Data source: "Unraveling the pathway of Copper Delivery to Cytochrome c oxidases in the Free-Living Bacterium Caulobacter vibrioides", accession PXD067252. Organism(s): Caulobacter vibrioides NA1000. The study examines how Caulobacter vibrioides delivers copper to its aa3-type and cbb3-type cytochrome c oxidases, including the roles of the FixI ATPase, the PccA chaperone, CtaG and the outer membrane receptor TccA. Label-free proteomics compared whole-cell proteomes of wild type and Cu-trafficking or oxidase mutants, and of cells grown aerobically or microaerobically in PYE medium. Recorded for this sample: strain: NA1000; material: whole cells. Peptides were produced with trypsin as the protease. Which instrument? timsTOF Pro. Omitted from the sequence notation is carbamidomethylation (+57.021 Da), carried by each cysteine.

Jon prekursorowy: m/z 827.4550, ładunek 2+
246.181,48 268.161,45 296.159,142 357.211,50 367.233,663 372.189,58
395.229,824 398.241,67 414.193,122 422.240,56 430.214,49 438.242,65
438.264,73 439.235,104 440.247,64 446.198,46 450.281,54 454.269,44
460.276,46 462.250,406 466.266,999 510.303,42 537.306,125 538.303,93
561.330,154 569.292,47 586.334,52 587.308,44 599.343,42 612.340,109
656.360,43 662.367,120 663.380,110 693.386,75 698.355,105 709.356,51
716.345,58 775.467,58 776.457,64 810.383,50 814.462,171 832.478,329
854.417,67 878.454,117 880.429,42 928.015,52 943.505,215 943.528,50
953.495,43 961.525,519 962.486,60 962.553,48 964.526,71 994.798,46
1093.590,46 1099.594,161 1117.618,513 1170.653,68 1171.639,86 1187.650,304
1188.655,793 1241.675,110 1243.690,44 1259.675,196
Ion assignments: 246.181 [y2 +VK] | 462.250 [y4 +SE] | 561.330 [y5 +V] | 662.367 [y6 +T] | 775.467 [y7 +L] | 832.478 [y8 +G] | 961.525 [y9 +E] | 1117.618 [y11 +GV] | 1188.655 [y12 +A] | 1259.675 [y13 +A] | 296.159 [b3 +[Glu->pyro-Glu]-EAL] | 395.229 [b4 +V] | 466.266 [b5 +A] | 537.306 [b6 +A] | 693.386 [b8 +GV] | 1093.590 [b12] | 357.211 [y3-18] | 814.462 [y8-18] | 943.505 [y9-18] | 1099.594 [y11-18] | 1170.653 [y12-18] | 1171.639 [y12-17] | 1241.675 [y13-18] | 268.161 [a3] | 367.233 [a4]
Likeliest peptide: [Glu->pyro-Glu]-EALVAAGVEGLTVSEVK, favoured
Neutral mass: 1652.895 Da